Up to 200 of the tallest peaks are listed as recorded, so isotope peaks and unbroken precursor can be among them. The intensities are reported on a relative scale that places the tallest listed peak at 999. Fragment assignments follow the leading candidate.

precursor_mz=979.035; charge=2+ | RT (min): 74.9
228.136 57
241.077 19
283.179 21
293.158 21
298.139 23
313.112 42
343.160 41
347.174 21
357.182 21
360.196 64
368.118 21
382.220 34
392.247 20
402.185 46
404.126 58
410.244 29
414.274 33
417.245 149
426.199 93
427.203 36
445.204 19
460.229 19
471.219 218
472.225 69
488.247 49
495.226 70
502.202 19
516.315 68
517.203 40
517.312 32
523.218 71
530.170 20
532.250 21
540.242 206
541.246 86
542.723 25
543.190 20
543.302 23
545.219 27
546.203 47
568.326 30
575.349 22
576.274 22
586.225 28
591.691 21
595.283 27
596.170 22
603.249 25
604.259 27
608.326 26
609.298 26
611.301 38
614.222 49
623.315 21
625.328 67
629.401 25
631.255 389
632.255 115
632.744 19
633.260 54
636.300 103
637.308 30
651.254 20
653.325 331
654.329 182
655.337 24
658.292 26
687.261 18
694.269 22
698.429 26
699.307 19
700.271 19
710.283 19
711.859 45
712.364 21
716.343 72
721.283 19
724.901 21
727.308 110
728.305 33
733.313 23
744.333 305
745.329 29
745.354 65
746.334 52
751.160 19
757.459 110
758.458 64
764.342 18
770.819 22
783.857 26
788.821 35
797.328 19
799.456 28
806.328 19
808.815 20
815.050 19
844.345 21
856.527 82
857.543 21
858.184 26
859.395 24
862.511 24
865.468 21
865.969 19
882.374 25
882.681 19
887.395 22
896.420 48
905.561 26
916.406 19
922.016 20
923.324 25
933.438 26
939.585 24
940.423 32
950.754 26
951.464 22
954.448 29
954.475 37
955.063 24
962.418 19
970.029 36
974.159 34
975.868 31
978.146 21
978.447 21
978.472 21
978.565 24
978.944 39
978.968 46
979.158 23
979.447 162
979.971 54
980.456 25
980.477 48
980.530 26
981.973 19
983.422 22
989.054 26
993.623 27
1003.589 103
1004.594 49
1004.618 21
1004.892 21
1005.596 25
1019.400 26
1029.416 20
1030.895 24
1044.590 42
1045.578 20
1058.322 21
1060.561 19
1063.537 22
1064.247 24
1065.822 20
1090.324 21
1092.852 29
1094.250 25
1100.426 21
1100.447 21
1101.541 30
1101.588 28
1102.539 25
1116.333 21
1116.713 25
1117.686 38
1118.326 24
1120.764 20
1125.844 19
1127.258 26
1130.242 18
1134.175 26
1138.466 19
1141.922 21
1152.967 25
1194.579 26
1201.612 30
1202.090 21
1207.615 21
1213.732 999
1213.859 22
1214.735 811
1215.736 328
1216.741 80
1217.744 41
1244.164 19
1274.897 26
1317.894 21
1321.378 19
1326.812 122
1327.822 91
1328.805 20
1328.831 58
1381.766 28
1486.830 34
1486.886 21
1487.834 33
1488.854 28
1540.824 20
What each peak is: 417.245 [y3] | 516.315 [y4] | 629.401 [y5] | 757.459 [y6] | 856.527 [y7] | 1003.589 [y8] | 1213.732 [y10] | 1326.812 [y11] | 1486.830 [y12] | 865.468 [y14^2+] | 922.016 [y15^2+] | 228.136 [b2] | 343.160 [b3] | 471.219 [b4] | 631.255 [b5] | 744.333 [b6] | 954.475 [b8] | 1101.541 [b9] | 1540.824 [b13] | 799.456 [y13-NH3^2+] | 614.222 [b5-NH3] | 727.308 [b6-NH3] | 716.343 [a6] | 970.029 [parent-H2O^2+] | 404.126 [internal DQC(+57.02)] | 698.429 [internal PLFVQL] | 472.225 [b4 M+1] | 632.255 [b5 M+1] | 633.260 [b5 M+2] | 728.305 [b6-NH3 M+1] | 758.458 [y6 M+1] | 865.969 [y14^2+ M+1] | 1004.594 [y8 M+1] | 1005.596 [y8 M+2] | 1102.539 [b9 M+1] | 1214.735 [y10 M+1] | 1215.736 [y10 M+2] | 1216.741 [y10 M+3] | 1327.822 [y11 M+1] | 1328.831 [y11 M+2] | 1487.834 [y12 M+1]
Proposed peptide: (+57.02)-GIDQC(+57.02)IPLFVQLVLER, 0.75
Measured neutral mass: 1956.055 Da

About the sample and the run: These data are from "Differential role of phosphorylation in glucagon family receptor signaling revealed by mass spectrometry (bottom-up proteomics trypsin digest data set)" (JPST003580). Sample from Homo sapiens. The sample: strain: FreeStyle 293-F; material: cells; treatment: vehicle (DMSO); time: 10 min. The digestion used trypsin.